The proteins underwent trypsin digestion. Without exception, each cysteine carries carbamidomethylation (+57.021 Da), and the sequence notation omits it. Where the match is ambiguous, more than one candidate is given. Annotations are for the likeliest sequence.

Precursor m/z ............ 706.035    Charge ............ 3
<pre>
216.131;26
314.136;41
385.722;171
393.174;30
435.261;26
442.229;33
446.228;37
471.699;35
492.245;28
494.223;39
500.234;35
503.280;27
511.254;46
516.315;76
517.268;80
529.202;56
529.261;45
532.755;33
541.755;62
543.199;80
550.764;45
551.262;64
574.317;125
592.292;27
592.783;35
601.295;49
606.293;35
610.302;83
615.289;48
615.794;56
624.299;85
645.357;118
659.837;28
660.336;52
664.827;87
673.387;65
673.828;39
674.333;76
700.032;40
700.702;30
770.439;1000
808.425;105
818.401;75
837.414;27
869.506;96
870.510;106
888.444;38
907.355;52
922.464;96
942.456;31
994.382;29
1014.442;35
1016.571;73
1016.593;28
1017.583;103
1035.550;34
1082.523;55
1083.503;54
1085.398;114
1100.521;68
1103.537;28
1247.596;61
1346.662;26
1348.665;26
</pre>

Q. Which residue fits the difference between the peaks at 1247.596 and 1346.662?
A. For a gap of 99.066, the match is valine (V), with residue mass 99.068.

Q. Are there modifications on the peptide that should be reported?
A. No reportable modification.

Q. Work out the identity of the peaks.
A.
y7 770.439
y7 2+ 385.722
y5 574.317
y8 isotope 870.510
y8 869.506
b13-H2O 2+ 664.827
b12 2+ 624.299
y9 1016.571
b11 1100.521
y6 673.387
b11-H2O 2+ 541.755
b12 1247.596
b12-NH3 2+ 615.794
b11-H2O 1082.523
b11-NH3 1083.503
b12-H2O 2+ 615.289
b5-H2O 511.254
b5 529.261
b11 2+ 550.764
PDT internal 314.136
precursor-H2O 3+ 700.032
b13 2+ 673.828
b10 2+ 500.234
KPDT internal 442.229
b9 942.456
SGTF internal 393.174
y4 503.280
b8-H2O 837.414
b2 216.131
y8 2+ 435.261
b13 1346.662

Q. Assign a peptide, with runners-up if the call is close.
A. SKPDTPQTSGTFVPVANELK
Assignment confidence: 0.99
Alternatives: nothing close

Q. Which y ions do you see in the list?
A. y4, y5, y6, y7, y8 and y9.

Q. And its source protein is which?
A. Unconventional myosin-Id (MYO1D, O94832), residues 830 to 849.

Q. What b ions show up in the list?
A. b2, b5, b9, b10, b11, b12 and b13.